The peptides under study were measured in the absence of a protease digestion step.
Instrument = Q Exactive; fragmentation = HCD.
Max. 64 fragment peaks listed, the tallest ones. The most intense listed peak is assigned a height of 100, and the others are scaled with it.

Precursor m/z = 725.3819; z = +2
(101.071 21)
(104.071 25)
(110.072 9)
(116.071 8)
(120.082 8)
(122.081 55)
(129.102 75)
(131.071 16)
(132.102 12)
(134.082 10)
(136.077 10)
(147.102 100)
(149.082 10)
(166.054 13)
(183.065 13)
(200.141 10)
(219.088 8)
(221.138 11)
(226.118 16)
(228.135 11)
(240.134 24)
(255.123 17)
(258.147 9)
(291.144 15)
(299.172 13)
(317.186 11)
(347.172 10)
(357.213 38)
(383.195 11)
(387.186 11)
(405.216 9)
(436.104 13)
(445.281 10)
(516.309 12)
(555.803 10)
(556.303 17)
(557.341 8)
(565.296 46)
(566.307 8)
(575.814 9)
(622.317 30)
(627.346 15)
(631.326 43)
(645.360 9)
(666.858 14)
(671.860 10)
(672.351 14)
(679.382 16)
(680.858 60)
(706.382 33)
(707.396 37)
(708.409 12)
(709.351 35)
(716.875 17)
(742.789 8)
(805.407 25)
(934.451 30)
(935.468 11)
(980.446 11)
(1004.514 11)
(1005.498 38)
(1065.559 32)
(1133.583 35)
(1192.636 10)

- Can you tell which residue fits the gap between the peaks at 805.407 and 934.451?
  Delta = 129.044; match: glutamate (E) (residue mass 129.043).

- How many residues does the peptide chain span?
  Length: 13 residues.

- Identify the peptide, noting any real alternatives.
  KEFTEAVEAKQVA
Probability: 0.99

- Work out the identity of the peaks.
  101.07 immonium Q
120.08 immonium F
240.13 b2-H2O
258.15 b2
299.17 y3-H2O
317.19 y3
405.22 b3
445.28 y4
516.31 y5
622.32 b11-H2O++
627.35 y6-H2O
631.33 b11++
645.36 y6
671.86 b12-H2O++
672.35 b12-NH3++
680.86 b12++
716.88 prec-NH3++
805.41 b7
934.45 b8
1005.50 b9
1133.58 b10
1192.64 y11